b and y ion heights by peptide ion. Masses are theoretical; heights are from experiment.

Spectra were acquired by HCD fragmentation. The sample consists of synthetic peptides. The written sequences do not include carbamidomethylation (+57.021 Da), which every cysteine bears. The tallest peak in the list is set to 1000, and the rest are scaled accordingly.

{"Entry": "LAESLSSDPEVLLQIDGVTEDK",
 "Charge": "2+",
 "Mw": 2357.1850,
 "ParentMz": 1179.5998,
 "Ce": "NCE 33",
 "ions": [[147.11, 628, "y1"], [185.13, 1000, "b2"], [314.17, 330, "b3"], [401.20, 366, "b4"], [492.23, 792, "y4"], [648.32, 744, "y6"], [763.35, 552, "y7"], [876.43, 685, "y8"], [1004.49, 478, "y9"], [1117.57, 628, "y10"], [1230.66, 402, "y11"], [1555.82, 535, "y14"]]}

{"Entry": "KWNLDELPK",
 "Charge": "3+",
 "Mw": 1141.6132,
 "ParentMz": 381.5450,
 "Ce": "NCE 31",
 "ions": [[122.59, 12, "y2^2"], [147.11, 590, "y1"], [179.13, 12, "y3^2"], [215.12, 22, "b3^2"], [244.17, 1000, "y2"], [301.16, 22, "y5^2"], [315.18, 54, "b2"], [329.17, 22, "b5^2"], [357.25, 313, "y3"], [357.71, 7, "y6^2"], [429.22, 420, "b3"], [450.23, 4, "b7^2"], [486.29, 486, "y4"], [542.31, 216, "b4"], [601.32, 248, "y5"], [657.34, 91, "b5"], [714.40, 2, "y6"], [786.38, 68, "b6"]]}

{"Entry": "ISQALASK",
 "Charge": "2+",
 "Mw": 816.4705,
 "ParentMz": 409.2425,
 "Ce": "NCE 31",
 "ions": [[147.11, 158, "y1"], [201.12, 210, "b2"], [209.64, 7, "y4^2"], [234.14, 151, "y2"], [305.18, 230, "y3"], [309.18, 15, "y6^2"], [329.18, 18, "b3"], [352.70, 29, "y7^2"], [400.22, 72, "b4"], [418.27, 126, "y4"], [489.30, 292, "y5"], [513.30, 5, "b5"], [584.34, 2, "b6"], [617.36, 322, "y6"], [704.39, 1000, "y7"]]}